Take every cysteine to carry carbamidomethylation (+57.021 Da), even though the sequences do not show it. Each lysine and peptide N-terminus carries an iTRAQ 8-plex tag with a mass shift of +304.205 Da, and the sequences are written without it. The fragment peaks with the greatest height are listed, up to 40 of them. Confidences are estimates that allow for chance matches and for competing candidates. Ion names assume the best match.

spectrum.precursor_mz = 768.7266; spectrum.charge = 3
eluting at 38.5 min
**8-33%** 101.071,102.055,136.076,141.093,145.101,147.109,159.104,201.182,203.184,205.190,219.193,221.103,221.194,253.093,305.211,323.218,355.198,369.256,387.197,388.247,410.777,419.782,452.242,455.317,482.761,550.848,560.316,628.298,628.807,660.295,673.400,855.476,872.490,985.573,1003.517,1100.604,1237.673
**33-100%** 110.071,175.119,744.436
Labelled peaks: [(101.071, "imm Q"), (102.055, "imm E"), (110.071, "imm H"), (175.119, "y1"), (253.093, "int HD"), (305.211, "whole tag"), (387.197, "b4-H2O(2+)"), (452.242, "b1"), (560.316, "y5"), (660.295, "b8(2+)"), (673.400, "y6"), (744.436, "y7"), (855.476, "y8-NH3"), (872.490, "y8"), (985.573, "y9"), (1003.517, "b6-CH4SO"), (1100.604, "y10"), (1237.673, "y11")]
Sequences that fit:
#1 M[+15.9949]HTTFEHDIQALGTQVR 0.99
Modifications: oxidation on M1 | Chemical formula: C92[13C]7H158N29[15N]O31S | Calculated mass: 2303.1635 Da | Error: -2.4 ppm | Share of listed intensity explained: 58% | Backbone bonds with an ion: 9 of 16 | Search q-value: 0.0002 | Source protein: Spectrin beta chain (SPTBN1, A0A8C2XT25) | Species: Capra hircus

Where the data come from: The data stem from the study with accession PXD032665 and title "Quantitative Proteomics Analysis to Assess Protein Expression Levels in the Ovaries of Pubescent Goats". The sample is from Capra hircus. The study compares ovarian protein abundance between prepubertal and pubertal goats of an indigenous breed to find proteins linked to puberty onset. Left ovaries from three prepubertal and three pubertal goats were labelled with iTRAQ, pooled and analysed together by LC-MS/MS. Protein cleavage by trypsin. The mass spectrometer used for acquisition was Q Exactive HF.